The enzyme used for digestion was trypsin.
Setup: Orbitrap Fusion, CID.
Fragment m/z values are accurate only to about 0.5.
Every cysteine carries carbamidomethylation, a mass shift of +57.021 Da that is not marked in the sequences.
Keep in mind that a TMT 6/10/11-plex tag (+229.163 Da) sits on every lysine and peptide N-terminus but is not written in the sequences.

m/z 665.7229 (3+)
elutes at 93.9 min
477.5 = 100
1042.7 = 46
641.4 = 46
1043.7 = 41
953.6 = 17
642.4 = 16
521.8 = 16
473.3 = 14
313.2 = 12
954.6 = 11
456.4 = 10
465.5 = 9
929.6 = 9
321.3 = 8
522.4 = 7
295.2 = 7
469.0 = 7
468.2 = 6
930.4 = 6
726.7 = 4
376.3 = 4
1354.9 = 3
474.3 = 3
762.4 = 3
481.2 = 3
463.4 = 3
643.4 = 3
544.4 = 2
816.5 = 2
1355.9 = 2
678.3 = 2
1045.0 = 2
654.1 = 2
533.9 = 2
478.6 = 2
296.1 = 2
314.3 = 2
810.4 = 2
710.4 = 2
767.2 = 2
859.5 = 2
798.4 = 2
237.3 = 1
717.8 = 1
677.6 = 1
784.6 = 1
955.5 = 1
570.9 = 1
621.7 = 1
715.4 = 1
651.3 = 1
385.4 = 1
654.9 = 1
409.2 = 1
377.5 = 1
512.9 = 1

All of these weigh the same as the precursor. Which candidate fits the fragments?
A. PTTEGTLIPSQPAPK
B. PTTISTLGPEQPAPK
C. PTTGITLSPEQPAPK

A - PTTEGTLIPSQPAPK. How many b and y ions does each candidate match? 16 for A, 11 for B and 9 for C.

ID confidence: 0.99
Fragment annotation: y1 376.3; y2 473.3; y3 544.4; y4^2 321.3; y7 953.6; y7^2 477.5; b5 715.4; b6 816.5; b7 929.6; b7^2 465.5; b8 1042.7; b8^2 521.8; b11 1354.9; b12^2 726.7; y7-H2O^2 468.2; y2-NH3 or b7-H2O^2 456.4; y4 or y10^2 641.4; y2+i 474.3; b7+i 930.4; y7+i 954.6; b11+i 1355.9